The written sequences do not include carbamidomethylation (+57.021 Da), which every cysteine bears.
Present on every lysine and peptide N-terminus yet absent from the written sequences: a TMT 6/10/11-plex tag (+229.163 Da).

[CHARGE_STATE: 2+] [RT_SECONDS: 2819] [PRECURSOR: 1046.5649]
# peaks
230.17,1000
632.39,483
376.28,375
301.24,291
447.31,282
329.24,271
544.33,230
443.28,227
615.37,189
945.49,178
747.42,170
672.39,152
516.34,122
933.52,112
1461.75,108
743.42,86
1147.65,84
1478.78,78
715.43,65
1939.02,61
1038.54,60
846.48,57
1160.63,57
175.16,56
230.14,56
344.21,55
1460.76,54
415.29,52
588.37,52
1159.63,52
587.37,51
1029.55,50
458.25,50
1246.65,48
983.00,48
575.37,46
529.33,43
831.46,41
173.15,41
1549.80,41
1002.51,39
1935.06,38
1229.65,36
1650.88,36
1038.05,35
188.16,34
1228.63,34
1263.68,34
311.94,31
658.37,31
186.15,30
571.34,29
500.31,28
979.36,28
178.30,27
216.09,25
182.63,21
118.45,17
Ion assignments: 376.28 -> y1 +K; 447.31 -> y2 +A; 575.37 -> y3 +Q; 632.39 -> y4 +G; 747.42 -> y5 +N[Deamidated]; 846.48 -> y6 +V; 933.52 -> y7 +S; 1147.65 -> y9 +TL; 329.24 -> b1 +V; 443.28 -> b2 +N; 544.33 -> b3 +T; 615.37 -> b4 +A; 672.39 -> b5 +G; 743.42 -> b6 +A; 945.49 -> b8 +SD; 1159.63 -> b10 +TL; 1246.65 -> b11 +S; 1460.76 -> b13 +VN[Deamidated]; 1228.63 -> b11-H2O; 301.24 -> a1; 415.29 -> a2; 516.34 -> a3; 587.37 -> a4; 1038.05 -> precursor-NH3^2; 230.17 -> tag ion; 1160.63 -> b10 M+1
ID: VNTAGASDTLSVN[Deamidated]GQAK 99%
PTMs: deamidation on N13
Molecular formula: C82[13C]8H152N22[15N]2O32
Monoisotopic mass: 2091.1214 Da
Share of listed intensity explained: 77%
Backbone bonds with an ion: 14 of 16
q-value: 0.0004
Source protein: Golgi resident protein GCP60 (Acbd3, Q8BMP6)
Protein positions: 320-336
Taxon: Mus musculus
Measured neutral mass: 2091.115 Da
Order not fixed by the main ion series: S7-D8, T9-L10

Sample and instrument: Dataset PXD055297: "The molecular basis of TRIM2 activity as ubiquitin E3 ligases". Organisms in this study: Homo sapiens and Mus musculus. Conditions of this sample: method: TMT isobaric labelling, high pH reversed-phase fractionation, nanoLC-MS/MS DDA; fraction: fraction 10. Enzyme used for proteolysis: trypsin. MS2 fragmentation method: HCD.